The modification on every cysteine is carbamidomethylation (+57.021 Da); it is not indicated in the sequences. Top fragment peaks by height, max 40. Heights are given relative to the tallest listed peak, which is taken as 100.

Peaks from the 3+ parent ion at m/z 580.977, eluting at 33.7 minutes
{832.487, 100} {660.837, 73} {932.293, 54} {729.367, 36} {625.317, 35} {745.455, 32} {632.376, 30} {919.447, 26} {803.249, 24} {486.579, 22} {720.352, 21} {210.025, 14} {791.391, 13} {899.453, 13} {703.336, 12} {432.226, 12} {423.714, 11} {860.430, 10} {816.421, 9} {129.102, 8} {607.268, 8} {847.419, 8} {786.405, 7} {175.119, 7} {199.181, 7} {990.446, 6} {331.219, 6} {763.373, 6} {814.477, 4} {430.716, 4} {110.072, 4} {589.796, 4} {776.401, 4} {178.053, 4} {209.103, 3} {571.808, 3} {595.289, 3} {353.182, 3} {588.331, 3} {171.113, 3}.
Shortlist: {"AVIHAATVDW(+31.99)AKDRR": "strong, 85%", "something unlisted": "very weak, 15%"}
Modified residues: dioxidation on W10
Calculated mass: 1739.9067 Da
Matched intensity: 36%
Cleavages seen: 8 of 14
Marked peaks:
{832.487, 100}[none] {660.837, 73}[y11^2] {932.293, 54}[none] {729.367, 36}[y12^2] {625.317, 35}[y10^2] {745.455, 32}[none] {632.376, 30}[none] {919.447, 26}[none] {803.249, 24}[none] {486.579, 22}[y12^3] {720.352, 21}[y12-H2O^2] {210.025, 14}[none] {791.391, 13}[none] {899.453, 13}[none] {703.336, 12}[none] {432.226, 12}[y6^2] {423.714, 11}[y6-NH3^2] {860.430, 10}[none] {816.421, 9}[none] {129.102, 8}[none] {607.268, 8}[none] {847.419, 8}[none] {786.405, 7}[none] {175.119, 7}[y1] {199.181, 7}[none] {990.446, 6}[none] {331.219, 6}[y2] {763.373, 6}[none] {814.477, 4}[none] {430.716, 4}[none] {110.072, 4}[immonium H] {589.796, 4}[y9^2] {776.401, 4}[none] {178.053, 4}[none] {209.103, 3}[none] {571.808, 3}[none] {595.289, 3}[none] {353.182, 3}[none] {588.331, 3}[none] {171.113, 3}[b2].

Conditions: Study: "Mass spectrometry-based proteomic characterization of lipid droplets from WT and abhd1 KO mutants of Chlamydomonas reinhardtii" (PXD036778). The sample was sourced from Chlamydomonas reinhardtii. The sample: material: isolated lipid droplets; treatment: nitrogen starvation; genotype: abhd1-2 knockout. The protease here was trypsin. Source instrument: Q Exactive HF.